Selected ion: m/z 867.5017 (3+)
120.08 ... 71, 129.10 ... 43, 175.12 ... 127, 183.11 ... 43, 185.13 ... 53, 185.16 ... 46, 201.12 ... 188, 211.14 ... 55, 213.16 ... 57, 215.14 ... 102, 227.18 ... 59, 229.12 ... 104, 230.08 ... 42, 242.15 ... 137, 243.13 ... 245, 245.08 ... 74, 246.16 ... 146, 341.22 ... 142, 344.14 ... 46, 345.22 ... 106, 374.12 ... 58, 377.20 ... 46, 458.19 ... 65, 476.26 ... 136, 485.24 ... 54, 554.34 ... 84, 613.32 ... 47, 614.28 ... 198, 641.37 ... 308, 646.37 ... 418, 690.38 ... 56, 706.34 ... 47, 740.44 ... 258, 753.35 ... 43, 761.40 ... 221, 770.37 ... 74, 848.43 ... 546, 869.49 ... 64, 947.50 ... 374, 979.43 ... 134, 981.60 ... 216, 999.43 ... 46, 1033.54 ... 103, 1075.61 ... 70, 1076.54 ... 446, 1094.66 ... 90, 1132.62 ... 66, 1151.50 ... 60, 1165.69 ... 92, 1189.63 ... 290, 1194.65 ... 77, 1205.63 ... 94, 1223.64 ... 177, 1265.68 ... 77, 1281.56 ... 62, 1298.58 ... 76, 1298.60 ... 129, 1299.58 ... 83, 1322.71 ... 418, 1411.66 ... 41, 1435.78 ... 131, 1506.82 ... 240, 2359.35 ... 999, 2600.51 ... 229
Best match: AGIPLGHEFTSLVLALLQVSGRPPK
ID confidence: 0.90
PTMs: none | Calculated mass: 2599.4850 Da | Error: -0.7 ppm | Explained intensity: 47% | Observed mass: 2599.483 Da
Explained peaks:
120.08: Imm-F
129.10: y1-18
183.11: int(SL-18)
185.13: int(LA)
185.16: int(LV-28)
201.12: int(SL)
211.14: int(IP)
213.16: int(LV)
227.18: int(LL)
242.15: b3
341.22: y3
554.34: y5
641.37: y6
646.37: b7
740.44: y7
981.60: y9
1094.66: y10
1165.69: y11
1205.63: b12-18
1223.64: b12
1322.71: b13
1435.78: b14
1506.82: b15
2359.35: y22

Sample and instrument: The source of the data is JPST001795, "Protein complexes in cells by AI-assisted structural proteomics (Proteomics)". The sample originates from Bacillus subtilis subsp. subtilis str. 168. The sample: strain: 168. Proteins were subjected to digestion with trypsin. The instrument used was Q Exactive.